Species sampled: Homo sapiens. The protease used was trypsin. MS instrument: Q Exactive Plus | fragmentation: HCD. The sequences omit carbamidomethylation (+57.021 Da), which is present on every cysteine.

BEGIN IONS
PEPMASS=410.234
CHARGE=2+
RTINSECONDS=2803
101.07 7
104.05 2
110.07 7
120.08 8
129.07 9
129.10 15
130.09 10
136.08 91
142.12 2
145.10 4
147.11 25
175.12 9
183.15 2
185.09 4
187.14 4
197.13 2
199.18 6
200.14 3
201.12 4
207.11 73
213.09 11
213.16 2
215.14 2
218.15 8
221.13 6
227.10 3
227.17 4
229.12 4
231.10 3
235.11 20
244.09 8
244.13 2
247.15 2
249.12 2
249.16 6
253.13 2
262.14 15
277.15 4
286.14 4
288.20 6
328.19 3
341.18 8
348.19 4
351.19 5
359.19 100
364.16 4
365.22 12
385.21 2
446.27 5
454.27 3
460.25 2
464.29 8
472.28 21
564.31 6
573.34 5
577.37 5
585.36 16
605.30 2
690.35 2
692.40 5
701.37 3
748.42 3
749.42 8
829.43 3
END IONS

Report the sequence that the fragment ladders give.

A neutral mass of 818.453 Da follows from the precursor at m/z 410.234 with charge 2+.

y series, C-terminal end first, starting from the mass of water plus a proton (19.018):
y1 147.11: +128.09 = K
y2 262.14: +115.03 = D
y3 359.19: +97.05 = P
y4 472.28: +113.09 = L/I
y5 585.36: +113.08 = L/I
y6 748.42: +163.06 = Y
From: last y ion; to: whole peptide (MH+); difference: 71.04 = A

b series | from N-terminus | start H+ (1.007):
b2 235.11: +234.10 = maybe A + Y, or F + S, or H + P; order not shown
b3 348.19: +113.08 = L/I

Match = AYLLPDK, mass (calc.) = 818.454 Da. The ladders do not distinguish L from I.

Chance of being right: 99%
Fragment ions: [(129.10, "y1-H2O"), (130.09, "y1-NH3"), (136.08, "imm(Y)"), (147.11, "y1"), (185.09, "internal PD-CO"), (199.18, "internal LL-CO"), (207.11, "a2"), (213.09, "internal PD"), (227.17, "internal LL"), (235.11, "b2"), (244.13, "y2-H2O"), (249.16, "internal YL-CO"), (262.14, "y2"), (277.15, "internal YL"), (341.18, "y3-H2O"), (348.19, "b3"), (359.19, "y3"), (454.27, "y4-H2O"), (472.28, "y4"), (585.36, "y5"), (748.42, "y6")]
Likely also present: AGDLVFAK, charge 2, m/z 410.73; its peaks: b2 129.07, y2 218.15, b3 244.09, y3 365.22, y4 464.29, y5 577.37, y6 692.40, y7 749.42